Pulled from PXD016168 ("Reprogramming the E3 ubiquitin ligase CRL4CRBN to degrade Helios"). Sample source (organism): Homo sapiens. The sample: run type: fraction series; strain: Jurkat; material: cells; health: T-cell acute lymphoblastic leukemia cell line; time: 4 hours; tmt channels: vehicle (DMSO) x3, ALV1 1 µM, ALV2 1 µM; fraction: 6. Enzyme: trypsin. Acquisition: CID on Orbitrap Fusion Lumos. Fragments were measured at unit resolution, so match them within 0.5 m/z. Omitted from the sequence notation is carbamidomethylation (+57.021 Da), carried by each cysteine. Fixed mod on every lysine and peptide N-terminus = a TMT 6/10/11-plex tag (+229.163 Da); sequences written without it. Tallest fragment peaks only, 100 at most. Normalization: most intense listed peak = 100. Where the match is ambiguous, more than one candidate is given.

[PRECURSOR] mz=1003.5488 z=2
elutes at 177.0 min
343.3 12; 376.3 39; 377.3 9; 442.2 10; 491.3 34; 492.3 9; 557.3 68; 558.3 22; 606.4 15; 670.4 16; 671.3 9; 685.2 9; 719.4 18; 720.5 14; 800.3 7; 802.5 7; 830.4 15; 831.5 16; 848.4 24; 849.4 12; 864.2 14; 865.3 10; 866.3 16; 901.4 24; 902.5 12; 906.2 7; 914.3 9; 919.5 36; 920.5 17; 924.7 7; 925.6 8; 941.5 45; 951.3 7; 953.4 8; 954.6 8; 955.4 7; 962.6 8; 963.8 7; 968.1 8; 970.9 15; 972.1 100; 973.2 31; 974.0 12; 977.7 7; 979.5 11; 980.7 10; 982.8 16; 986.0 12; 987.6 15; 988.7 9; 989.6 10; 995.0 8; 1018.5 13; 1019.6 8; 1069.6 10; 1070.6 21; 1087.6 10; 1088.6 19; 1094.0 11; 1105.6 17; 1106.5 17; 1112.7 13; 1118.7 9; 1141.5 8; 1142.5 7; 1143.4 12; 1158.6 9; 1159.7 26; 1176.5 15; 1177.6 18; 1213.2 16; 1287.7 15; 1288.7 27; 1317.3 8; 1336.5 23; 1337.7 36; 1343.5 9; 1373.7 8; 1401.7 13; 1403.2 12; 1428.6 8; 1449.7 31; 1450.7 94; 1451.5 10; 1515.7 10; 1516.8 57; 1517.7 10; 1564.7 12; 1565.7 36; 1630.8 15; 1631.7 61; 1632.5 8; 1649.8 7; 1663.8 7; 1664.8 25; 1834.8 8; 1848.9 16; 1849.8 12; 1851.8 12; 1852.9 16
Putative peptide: LVDLCASVAELDDK
ID confidence: very strong, 99%
Modified residues: only the fixed ones
Molecular formula: C81[13C]8H150N18[15N]2O29S
Theoretical neutral mass: 2005.0807 Da
Precursor error: +1.2 ppm
Explained intensity: 35%
Backbone bonds with an ion: 13 of 13
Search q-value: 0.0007
Protein's organism: Homo sapiens
Observed mass: 2005.083 Da
Termini: one end was not made by the enzyme
Stretches of unproven order: none
Peak labels: 343.3: b1 | 376.3: y1 | 377.3: y1 iso1 | 442.2: b2 | 491.3: y2 | 492.3: y2 iso1 | 557.3: b3 | 558.3: b3 iso1 | 606.4: y3 | 670.4: b4 | 671.3: b4 iso1 | 719.4: y4 | 802.5: a5 | 830.4: b5 | 848.4: y5 | 849.4: y5 iso1 | 901.4: b6 | 919.5: y6 | 920.5: y6 iso1 | 1018.5: y7 | 1019.6: y7 iso1 | 1069.6: b8-H2O | 1087.6: b8 | 1088.6: y8-NH3 | 1105.6: y8 | 1158.6: b9 | 1176.5: y9 | 1287.7: b10 | 1336.5: y10 | 1449.7: y11 | 1515.7: b12 | 1564.7: y12 | 1630.8: b13 | 1663.8: y13